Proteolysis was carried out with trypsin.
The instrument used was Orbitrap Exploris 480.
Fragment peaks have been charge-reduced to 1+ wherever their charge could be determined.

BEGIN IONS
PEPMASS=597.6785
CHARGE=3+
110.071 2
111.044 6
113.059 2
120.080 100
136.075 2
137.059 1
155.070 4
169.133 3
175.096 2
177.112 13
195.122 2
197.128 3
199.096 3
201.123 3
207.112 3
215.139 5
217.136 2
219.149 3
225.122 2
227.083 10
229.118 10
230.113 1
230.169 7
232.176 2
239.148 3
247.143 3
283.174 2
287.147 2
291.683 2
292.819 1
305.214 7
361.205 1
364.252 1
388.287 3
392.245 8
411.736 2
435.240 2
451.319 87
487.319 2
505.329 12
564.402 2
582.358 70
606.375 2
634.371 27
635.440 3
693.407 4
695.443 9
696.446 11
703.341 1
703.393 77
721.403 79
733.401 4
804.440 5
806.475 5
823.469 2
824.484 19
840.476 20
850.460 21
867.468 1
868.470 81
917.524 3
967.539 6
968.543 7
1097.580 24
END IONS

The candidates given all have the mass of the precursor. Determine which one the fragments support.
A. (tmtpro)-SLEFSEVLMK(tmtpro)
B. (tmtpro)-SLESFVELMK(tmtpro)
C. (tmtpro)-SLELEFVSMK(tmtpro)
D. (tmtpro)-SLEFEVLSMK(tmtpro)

The peptide is (tmtpro)-SLESFVELMK(tmtpro) (B). Matching b and y ions: 8 for A, 11 for B, 6 for C and 6 for D.

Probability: 99%
Annotated peaks: {"120.080": "immonium F", "201.123": "VE-CO internal", "219.149": "FV-CO internal", "229.118": "VE internal", "247.143": "FV internal", "291.683": "y2(2+)", "305.214": "intact tag", "364.252": "a1", "392.245": "b1", "451.319": "y1", "487.319": "b2-H2O", "505.329": "b2", "582.358": "y2", "606.375": "a3", "634.371": "b3", "693.407": "a4", "695.443": "y3", "703.393": "b4-H2O", "721.403": "b4", "806.475": "y4-H2O", "824.484": "y4", "840.476": "a5", "850.460": "b5-H2O", "868.470": "b5", "967.539": "b6", "968.543": "b6 isotope"}